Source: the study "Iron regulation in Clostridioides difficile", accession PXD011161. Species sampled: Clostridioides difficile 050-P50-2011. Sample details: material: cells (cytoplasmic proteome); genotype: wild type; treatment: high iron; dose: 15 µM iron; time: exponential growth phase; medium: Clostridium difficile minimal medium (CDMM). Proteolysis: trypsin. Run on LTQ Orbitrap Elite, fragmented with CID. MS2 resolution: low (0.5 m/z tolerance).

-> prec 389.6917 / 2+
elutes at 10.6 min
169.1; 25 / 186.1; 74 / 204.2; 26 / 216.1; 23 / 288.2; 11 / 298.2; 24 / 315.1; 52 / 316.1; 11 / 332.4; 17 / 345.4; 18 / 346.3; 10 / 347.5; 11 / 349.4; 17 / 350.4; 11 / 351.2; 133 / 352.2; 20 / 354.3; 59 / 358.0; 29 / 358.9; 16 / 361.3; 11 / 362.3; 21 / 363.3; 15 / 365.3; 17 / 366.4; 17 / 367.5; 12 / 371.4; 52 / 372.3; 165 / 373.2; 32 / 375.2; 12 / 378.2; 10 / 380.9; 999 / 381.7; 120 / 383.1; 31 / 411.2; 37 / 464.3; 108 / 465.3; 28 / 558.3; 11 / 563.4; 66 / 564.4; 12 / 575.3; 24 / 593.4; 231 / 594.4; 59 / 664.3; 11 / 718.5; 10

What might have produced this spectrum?
#1 ANEIM(ox)GK	99%

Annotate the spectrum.
y2 204.2 | y3 351.2 | y4 464.3 | y5 593.4 | y6++ 354.3 | b3 315.1 | b2-NH3 169.1 | b3-NH3 298.2 | b4-NH3 411.2 | precursor-H2O++ 380.9 | y3 iso1 352.2 | y4 iso1 465.3 | y5 iso1 594.4

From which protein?
Uncharacterized protein (BN1095_340104, A0A031WFX4), residues 24 to 30.